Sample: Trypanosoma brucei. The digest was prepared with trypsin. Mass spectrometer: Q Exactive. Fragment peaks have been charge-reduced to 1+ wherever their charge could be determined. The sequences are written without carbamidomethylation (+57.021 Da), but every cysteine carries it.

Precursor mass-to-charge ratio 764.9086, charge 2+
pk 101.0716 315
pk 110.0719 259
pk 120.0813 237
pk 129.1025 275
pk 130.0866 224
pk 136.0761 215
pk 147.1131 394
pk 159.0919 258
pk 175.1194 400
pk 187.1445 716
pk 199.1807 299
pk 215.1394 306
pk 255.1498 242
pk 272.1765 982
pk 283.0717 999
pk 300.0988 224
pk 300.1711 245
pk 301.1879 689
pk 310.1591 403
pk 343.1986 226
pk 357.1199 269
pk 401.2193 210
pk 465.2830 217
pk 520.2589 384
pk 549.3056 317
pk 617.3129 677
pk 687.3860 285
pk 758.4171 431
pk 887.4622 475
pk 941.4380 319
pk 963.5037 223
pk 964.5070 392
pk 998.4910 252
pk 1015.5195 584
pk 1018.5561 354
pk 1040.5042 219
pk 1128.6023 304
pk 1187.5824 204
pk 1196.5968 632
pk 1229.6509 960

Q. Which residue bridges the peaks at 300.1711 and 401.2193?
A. The spacing of 101.0482 matches threonine (T), whose residue mass is 101.0477.

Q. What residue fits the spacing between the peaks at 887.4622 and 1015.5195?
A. The gap is 128.0573, which matches glutamine (Q), residue mass 128.0586.

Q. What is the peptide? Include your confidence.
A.
- WITLQEAGINLDR: almost certain

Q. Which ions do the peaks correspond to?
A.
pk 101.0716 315 imm. Q
pk 110.0719 259 ?
pk 120.0813 237 ?
pk 129.1025 275 ?
pk 130.0866 224 ?
pk 136.0761 215 ?
pk 147.1131 394 ?
pk 159.0919 258 imm. W
pk 175.1194 400 y1
pk 187.1445 716 ?
pk 199.1807 299 ?
pk 215.1394 306 ?
pk 255.1498 242 ?
pk 272.1765 982 a2
pk 283.0717 999 ?
pk 300.0988 224 ?
pk 300.1711 245 b2
pk 301.1879 689 ?
pk 310.1591 403 ?
pk 343.1986 226 int(TLQ)
pk 357.1199 269 ?
pk 401.2193 210 b3
pk 465.2830 217 ?
pk 520.2589 384 ?
pk 549.3056 317 ?
pk 617.3129 677 ?
pk 687.3860 285 y6
pk 758.4171 431 y7
pk 887.4622 475 y8
pk 941.4380 319 ?
pk 963.5037 223 ?
pk 964.5070 392 ?
pk 998.4910 252 y9-NH3
pk 1015.5195 584 y9
pk 1018.5561 354 ?
pk 1040.5042 219 ?
pk 1128.6023 304 y10
pk 1187.5824 204 ?
pk 1196.5968 632 ?
pk 1229.6509 960 y11